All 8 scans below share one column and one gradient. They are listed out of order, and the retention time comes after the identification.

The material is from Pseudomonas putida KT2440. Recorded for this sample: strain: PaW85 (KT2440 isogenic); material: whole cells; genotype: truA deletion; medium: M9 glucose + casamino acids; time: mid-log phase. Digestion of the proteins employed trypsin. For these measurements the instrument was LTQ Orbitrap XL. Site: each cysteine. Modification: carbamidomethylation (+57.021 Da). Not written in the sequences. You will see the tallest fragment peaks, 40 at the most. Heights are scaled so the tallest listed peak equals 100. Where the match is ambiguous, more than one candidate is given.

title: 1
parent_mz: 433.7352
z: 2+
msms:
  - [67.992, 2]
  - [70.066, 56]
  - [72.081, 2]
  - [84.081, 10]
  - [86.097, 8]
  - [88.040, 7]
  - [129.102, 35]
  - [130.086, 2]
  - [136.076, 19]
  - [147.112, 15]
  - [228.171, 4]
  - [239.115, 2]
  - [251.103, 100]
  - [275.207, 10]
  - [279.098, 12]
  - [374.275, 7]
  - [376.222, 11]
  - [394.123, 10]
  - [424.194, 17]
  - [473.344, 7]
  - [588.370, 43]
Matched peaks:
mz,ion
251.103,a2
588.370,y5
129.102,y1-H2O
136.076,imm Y
147.112,y1
279.098,b2
376.222,y6²⁺
84.081,imm K-NH3
275.207,y2
394.123,b3
473.344,y4
88.040,a1
374.275,y3
228.171,int(VK)
130.086,y1-NH3
72.081,imm V
Leading candidate: DYDVVKK
Assignment confidence: 99%
Competing matches: n/a
Recorded at 40.0 min

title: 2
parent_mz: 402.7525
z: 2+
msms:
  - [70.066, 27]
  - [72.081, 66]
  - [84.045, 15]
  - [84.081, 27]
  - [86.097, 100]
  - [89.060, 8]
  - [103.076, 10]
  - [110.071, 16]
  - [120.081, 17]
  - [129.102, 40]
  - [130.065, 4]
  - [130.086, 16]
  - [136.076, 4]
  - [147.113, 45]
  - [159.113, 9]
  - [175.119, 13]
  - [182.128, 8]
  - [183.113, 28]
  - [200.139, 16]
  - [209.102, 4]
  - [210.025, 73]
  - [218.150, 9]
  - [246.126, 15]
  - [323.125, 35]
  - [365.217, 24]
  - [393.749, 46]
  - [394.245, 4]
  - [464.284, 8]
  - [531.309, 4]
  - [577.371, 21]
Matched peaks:
mz,ion
86.097,imm L/I
72.081,imm V
393.749,parent-H2O²⁺
147.113,y1
129.102,y1-H2O
84.081,imm K-NH3
365.217,y3
577.371,y5
120.081,imm F
130.086,y1-NH3
200.139,a2
84.045,imm Q-NH3
218.150,y2
464.284,y4
394.245,parent-NH3²⁺
Leading candidate: QVLVFAK
Assignment confidence: 99%
Competing matches: n/a
Recorded at 103.7 min

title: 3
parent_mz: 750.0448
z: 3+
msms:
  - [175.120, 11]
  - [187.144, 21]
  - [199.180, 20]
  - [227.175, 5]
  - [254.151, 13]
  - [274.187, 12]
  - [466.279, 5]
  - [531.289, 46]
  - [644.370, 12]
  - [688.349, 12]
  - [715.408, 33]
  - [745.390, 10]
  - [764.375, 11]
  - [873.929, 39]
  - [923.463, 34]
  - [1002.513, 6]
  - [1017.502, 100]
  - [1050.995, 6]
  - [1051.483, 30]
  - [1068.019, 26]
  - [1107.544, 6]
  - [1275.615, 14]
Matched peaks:
mz,ion
1017.502,y18²⁺
531.289,y5
873.929,y15²⁺
923.463,b17²⁺
715.408,y7
1068.019,y19²⁺
187.144,a2
254.151,b3-H2O
274.187,y2
644.370,y6
175.120,y1
745.390,y13²⁺
Leading candidate: LTGMVEQMRQDMIALGAEVR
Assignment confidence: 99%
Competing matches: n/a
Recorded at 233.1 min

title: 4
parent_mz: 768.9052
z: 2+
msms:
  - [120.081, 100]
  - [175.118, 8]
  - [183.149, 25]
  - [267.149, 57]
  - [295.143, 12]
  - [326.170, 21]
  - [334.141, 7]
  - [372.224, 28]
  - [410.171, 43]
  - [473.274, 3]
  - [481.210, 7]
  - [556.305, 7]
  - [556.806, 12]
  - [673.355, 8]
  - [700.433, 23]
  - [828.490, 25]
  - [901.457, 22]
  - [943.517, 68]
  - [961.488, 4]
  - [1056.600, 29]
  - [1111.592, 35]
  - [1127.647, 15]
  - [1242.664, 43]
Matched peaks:
mz,ion
120.081,imm F
943.517,y8
267.149,a2
1242.664,y11
410.171,b3
1056.600,y9
828.490,y7
700.433,y6
1127.647,y10
295.143,b2
175.118,y1
334.141,int(FDA)
481.210,b4
Leading candidate: FFDALDQGLELLR
Assignment confidence: 99%
Competing matches: n/a
Recorded at 242.6 min

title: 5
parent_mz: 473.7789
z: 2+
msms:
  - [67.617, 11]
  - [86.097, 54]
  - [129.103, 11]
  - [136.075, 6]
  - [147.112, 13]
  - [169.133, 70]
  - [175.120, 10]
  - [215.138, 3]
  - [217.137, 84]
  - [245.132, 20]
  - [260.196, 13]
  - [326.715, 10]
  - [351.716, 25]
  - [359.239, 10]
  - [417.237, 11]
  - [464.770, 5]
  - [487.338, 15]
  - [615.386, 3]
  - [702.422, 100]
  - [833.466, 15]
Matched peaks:
mz,ion
702.422,y6
217.137,a2
86.097,imm L/I
351.716,y6²⁺
245.132,b2
833.466,y7
487.338,y4
147.112,y1
129.103,y1-H2O
417.237,y7²⁺
464.770,parent-H2O²⁺
615.386,y5
Leading candidate: LMSQALRK
Assignment confidence: 99%
Competing matches: n/a
Recorded at 43.0 min

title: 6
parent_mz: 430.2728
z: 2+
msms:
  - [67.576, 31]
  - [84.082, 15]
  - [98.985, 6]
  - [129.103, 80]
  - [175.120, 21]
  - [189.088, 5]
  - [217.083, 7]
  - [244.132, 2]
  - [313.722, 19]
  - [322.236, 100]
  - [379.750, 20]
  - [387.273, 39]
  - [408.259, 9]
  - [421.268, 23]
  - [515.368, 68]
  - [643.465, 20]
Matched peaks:
mz,ion
322.236,y5²⁺
515.368,y4
387.273,y3
421.268,parent-H2O²⁺
175.120,y1
643.465,y5
379.750,y6²⁺
313.722,y5-NH3²⁺
84.082,imm K-NH3
217.083,b2
189.088,a2
244.132,int(DK)
Leading candidate: TDKKVIR
Assignment confidence: 99%
Competing matches: n/a
Recorded at 23.7 min

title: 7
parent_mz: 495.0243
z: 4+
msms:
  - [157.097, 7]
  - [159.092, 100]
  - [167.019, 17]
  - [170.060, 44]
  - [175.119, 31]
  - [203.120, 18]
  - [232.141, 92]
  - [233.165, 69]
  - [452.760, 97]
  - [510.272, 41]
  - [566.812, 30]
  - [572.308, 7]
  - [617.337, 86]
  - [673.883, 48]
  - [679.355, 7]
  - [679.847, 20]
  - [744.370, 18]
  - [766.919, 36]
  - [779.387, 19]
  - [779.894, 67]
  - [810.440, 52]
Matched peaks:
mz,ion
159.092,imm W
452.760,y7²⁺
617.337,y10²⁺
233.165,a2
810.440,y13²⁺
673.883,y11²⁺
510.272,y8²⁺
766.919,y12²⁺
175.119,y1
566.812,y9²⁺
679.847,b11²⁺
Leading candidate: LFPSWLTLDERPHIPR
Assignment confidence: 85%
Competing matches: LFPSWLTLDERPHLPR 10%
Recorded at 185.1 min

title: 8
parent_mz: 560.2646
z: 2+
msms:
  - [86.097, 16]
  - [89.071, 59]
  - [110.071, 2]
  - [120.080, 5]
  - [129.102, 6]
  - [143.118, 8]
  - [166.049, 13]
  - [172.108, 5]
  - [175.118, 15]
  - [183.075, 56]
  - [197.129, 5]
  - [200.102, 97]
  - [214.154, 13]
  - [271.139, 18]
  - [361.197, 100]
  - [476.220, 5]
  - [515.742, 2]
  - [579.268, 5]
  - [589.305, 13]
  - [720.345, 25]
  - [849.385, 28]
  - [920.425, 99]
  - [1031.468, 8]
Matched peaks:
mz,ion
361.197,y2
920.425,y7
200.102,b2
183.075,b2-NH3
849.385,y6
720.345,y5
271.139,b3
86.097,imm L/I
175.118,y1
589.305,y4
476.220,y3
172.108,a2
515.742,y8-H2O²⁺
Leading candidate: AQAEMLDWR
Assignment confidence: 99%
Competing matches: n/a
Recorded at 133.6 min